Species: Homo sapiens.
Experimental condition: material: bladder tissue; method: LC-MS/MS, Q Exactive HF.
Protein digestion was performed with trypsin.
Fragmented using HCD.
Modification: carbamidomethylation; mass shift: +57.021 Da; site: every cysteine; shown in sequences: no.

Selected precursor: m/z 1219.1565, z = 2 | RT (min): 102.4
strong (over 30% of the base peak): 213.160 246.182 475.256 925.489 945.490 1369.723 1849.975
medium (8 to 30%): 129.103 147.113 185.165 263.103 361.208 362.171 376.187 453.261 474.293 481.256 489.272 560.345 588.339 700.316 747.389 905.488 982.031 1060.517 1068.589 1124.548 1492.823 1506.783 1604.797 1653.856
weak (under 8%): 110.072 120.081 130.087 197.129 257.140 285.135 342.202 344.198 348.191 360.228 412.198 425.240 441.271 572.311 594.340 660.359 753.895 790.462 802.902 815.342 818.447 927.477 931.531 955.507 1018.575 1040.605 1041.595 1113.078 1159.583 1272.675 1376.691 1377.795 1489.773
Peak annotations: 945.490 y9 | 475.256 b4 | 1369.723 y13 | 925.489 y17²⁺ | 213.160 b2 | 246.182 y2 | 1849.975 y17 | 1492.823 b13 | 1068.589 b9 | 185.165 a2 | 982.031 y18²⁺ | 481.256 int PVFH | 588.339 b5 | 560.345 a5 | 147.113 y1 | 1060.517 y10 | 1506.783 y14 | 361.208 y3 | 474.293 y4 | 362.171 int VFD | 376.187 int FDI | 129.103 y1-H2O | 263.103 int FD | 1653.856 y15 | 747.389 y7 | 1113.078 y20²⁺ | 130.087 y1-NH3 | 660.359 y6 | 110.072 H immonium | 360.228 b3 | 753.895 y14²⁺ | 197.129 int PV | 1377.795 b12 | 285.135 int FH | 931.531 b8 | 344.198 int PVF | 120.081 F immonium | 1159.583 y11 | 927.477 y9-H2O | 425.240 int DIPV | 1272.675 y12 | 257.140 int FH-CO
Sequence: LVFDIPVFHPLVDPTSGELDVK (99%)
Modified residues: none
Molecular formula: C115H177N25O33
Matched intensity: 82%
Residues the ladder does not order: L1-V2, P6-V7, P14-T15, G17-E18